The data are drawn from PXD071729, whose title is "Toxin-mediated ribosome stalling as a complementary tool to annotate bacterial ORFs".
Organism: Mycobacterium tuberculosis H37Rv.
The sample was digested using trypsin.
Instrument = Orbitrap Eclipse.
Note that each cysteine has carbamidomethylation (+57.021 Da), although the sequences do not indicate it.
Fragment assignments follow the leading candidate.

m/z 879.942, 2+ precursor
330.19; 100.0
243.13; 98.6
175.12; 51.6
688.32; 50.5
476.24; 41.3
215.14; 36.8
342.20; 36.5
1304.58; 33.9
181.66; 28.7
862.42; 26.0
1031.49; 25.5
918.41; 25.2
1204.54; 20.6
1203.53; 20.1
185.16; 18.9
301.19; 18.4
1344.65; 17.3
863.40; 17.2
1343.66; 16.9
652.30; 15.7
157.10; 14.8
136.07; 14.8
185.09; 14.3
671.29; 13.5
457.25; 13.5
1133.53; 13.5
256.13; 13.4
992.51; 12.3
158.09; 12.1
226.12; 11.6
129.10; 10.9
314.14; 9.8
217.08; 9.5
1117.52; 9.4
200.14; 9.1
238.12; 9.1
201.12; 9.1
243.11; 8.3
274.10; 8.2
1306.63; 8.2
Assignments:
mz,ion
243.13,b2
175.12,y1
688.32,y6
476.24,y4
215.14,a2
342.20,b3
1304.58,y12
1031.49,y9
918.41,y8
1204.54,y11+i
1203.53,y11
671.29,y6-NH3
158.09,y1-NH3
314.14,internal-PDT
217.08,internal-DT
274.10,internal-TGD
Best candidate: IEVITGDITEPDTAER
Assignment confidence: 99%
Next best: -
Modifications: none | Formula: C74H123N19O30 | Calculated monoisotopic mass: 1757.8683 Da | Intensity explained: 53% | Cleavages seen: 9 of 15 | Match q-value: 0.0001 | Observed mass: 1757.869 Da